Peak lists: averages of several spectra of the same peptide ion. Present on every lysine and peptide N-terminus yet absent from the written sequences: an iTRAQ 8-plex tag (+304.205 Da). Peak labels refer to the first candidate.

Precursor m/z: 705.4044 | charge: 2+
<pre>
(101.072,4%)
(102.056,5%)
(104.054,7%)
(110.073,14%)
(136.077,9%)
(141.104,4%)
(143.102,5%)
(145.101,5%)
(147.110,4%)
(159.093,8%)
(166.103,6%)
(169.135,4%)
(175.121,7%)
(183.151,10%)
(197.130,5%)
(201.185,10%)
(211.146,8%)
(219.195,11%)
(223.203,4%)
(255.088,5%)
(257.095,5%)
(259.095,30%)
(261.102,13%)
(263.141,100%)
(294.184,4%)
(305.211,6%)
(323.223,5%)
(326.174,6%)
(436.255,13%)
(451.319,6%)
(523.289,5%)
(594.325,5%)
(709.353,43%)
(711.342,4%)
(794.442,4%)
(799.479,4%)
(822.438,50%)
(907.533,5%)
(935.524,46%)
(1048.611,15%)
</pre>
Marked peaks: 263.14 [y2] | 436.26 [b1] | 523.29 [b2] | 594.33 [b3] | 709.35 [b4] | 822.44 [b5] | 935.52 [b6] | 1048.61 [b7] | 794.44 [a5] | 907.53 [a6] | 169.14 [VP-CO internal] | 197.13 [VP internal] | 104.05 [imm M] | 305.21 [intact tag]
Rank 1: MSADLLIVPF, 99%
PTMs: only the fixed ones | Backbone bonds with an ion: 8 of 9 | Protein's organism: Escherichia coli | Order taken from the database: P9-F10

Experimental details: This one is from Escherichia coli. The technique used to fragment the peptides was HCD.